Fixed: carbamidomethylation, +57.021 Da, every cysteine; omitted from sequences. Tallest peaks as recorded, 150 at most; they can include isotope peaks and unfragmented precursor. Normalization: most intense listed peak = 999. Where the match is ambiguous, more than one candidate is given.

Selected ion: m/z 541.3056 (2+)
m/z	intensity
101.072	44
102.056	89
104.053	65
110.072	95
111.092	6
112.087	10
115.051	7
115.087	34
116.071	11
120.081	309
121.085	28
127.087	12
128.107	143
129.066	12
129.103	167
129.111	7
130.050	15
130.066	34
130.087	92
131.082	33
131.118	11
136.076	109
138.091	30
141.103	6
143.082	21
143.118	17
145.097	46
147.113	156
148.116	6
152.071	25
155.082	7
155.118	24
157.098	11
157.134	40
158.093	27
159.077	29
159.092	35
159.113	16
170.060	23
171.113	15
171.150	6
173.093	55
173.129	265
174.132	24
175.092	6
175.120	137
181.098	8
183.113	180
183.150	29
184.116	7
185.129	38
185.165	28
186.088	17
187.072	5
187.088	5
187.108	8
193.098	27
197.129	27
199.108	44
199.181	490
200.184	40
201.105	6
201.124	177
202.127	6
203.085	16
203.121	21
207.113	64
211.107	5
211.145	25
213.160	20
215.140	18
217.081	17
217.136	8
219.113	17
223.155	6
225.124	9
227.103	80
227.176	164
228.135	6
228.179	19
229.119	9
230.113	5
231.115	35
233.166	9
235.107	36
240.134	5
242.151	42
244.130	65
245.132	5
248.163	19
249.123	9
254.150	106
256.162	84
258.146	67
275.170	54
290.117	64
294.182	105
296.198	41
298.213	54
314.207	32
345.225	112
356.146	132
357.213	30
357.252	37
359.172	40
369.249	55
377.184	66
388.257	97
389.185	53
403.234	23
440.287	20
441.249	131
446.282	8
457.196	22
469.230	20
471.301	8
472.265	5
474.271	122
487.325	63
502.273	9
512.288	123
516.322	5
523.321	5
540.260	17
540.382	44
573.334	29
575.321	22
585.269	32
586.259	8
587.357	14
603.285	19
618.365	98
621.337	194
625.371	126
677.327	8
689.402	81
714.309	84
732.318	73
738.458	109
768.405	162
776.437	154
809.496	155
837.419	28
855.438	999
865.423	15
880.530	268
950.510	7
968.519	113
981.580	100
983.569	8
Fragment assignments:
- y1, 175.120
- y3, 345.225
- y4, 474.271
- y5, 621.337
- y6, 768.405
- y7, 855.438
- y8, 968.519
- b2, 227.176
- b3, 314.207
- y1-NH3, 158.093
- y7-H2O, 837.419
- y8-H2O, 950.510
- b3-H2O, 296.198
- a2, 199.181
- Imm-E, 102.056
- Imm-R-NH3, 112.087
- Imm-F, 120.081
- Imm-F isotope, 121.085
- a2 isotope, 200.184
- b2 isotope, 228.179
Candidate peptides:
* LLSFFEGLR	confident, 99%
PTMs: none
Precursor error: -0.1 ppm
Bond coverage: 7 of 8
Protein's organism: Trypanosoma brucei
Measured neutral mass: 1080.597 Da
Stretches of unproven order: G7-L8

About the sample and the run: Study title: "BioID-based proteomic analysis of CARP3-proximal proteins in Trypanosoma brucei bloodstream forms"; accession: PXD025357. Sample origin: Trypanosoma brucei. Enzymatic digestion was performed using trypsin. Measurements were performed with Q Exactive as the instrument. Note that fragments of known charge are reported as if singly charged.